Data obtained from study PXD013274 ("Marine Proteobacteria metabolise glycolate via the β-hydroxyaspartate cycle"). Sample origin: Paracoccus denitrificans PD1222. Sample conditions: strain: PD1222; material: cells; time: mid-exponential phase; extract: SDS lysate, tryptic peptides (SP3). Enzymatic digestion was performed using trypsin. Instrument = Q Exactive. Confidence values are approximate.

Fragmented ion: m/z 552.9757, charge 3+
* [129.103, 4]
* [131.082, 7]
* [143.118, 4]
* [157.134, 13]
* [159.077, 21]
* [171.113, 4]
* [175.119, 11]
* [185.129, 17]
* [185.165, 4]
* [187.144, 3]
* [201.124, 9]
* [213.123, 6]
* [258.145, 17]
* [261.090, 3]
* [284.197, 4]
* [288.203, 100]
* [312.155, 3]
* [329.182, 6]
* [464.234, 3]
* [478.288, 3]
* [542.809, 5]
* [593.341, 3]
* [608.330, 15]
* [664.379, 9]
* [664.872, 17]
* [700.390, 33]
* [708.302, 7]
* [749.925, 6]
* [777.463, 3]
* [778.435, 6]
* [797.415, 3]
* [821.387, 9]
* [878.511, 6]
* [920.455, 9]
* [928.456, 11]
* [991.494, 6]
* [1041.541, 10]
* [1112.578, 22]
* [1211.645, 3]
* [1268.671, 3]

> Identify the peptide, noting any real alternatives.
TGVALMEIVSRPDIR, very strong, 99%

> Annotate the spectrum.
131.082 a_2; 143.118 int(VA-CO); 157.134 int(AL-CO); 159.077 b_2; 171.113 int(VA); 175.119 y_1; 185.129 int(AL); 258.145 b_3; 261.090 int(ME); 284.197 int(VAL); 288.203 y_2; 329.182 b_4; 478.288 y_8++; 542.809 y_9++; 608.330 y_10++; 664.872 y_11++; 700.390 y_12++; 749.925 y_13++; 778.435 y_14++
Apparently also in the isolation window: DITIATAFVR, 2+, precursor 553.81. Ions: 593.341 y_5; 664.379 y_6; 777.463 y_7; 878.511 y_8